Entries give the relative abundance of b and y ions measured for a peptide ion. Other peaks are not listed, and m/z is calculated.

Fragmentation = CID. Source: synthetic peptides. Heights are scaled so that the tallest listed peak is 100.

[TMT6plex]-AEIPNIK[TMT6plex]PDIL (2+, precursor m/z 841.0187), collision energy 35
301.207 3 "b1"
430.250 21 "b2"
457.266 1 "y4"
543.334 20 "b3"
612.889 23 "b7(2+)"
718.929 100 "b9(2+)"
754.430 2 "b5"
775.471 22 "b10(2+)"
814.524 5 "y5"
867.514 3 "b6"
927.608 1 "y6"
1138.703 29 "y8"
1224.772 3 "b7"
1251.787 4 "y9"
1380.830 1 "y10"

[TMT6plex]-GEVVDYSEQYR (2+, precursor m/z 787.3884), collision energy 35
287.192 3 "b1"
338.182 2 "y2"
416.234 19 "b2"
466.241 14 "y3"
515.303 14 "b3"
595.283 2 "y4"
614.371 15 "b4"
682.315 5 "y5"
729.398 100 "b5"
845.379 98 "y6"
892.461 12 "b6"
960.406 15 "y7"
979.493 7 "b7"
1059.474 12 "y8"
1108.536 13 "b8"
1158.543 13 "y9"
1236.595 7 "b9"
1287.585 2 "y10"
1399.658 5 "b10"

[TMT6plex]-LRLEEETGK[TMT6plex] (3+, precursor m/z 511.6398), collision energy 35
188.642 2 "y1(2+)"
250.181 17 "b2(2+)"
267.676 5 "y3(2+)"
306.723 5 "b3(2+)"
343.254 3 "b1"
371.245 61 "b4(2+)"
376.276 20 "y1"
433.297 90 "y2"
435.766 78 "b5(2+)"
500.287 100 "b6(2+)"
534.345 85 "y3"
550.811 17 "b7(2+)"
579.322 7 "b8(2+)"
595.833 25 "y8(2+)"
663.387 42 "y4"
741.482 3 "b4"
792.430 24 "y5"
870.525 3 "b5"
921.473 2 "y6"
999.567 3 "b6"
1034.557 3 "y7"

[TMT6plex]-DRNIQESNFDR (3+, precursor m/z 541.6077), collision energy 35
175.119 10 "y1"
251.153 2 "b2(2+)"
308.174 4 "b3(2+)"
345.197 4 "b1"
364.716 1 "b4(2+)"
428.746 5 "b5(2+)"
437.214 2 "y3"
493.267 8 "b6(2+)"
551.257 2 "y4"
593.804 11 "b8(2+)"
638.289 9 "y5"
639.813 6 "y10(2+)"
667.339 4 "b9(2+)"
724.852 100 "b10(2+)"
767.332 7 "y6"
895.390 2 "y7"
1008.474 1 "y8"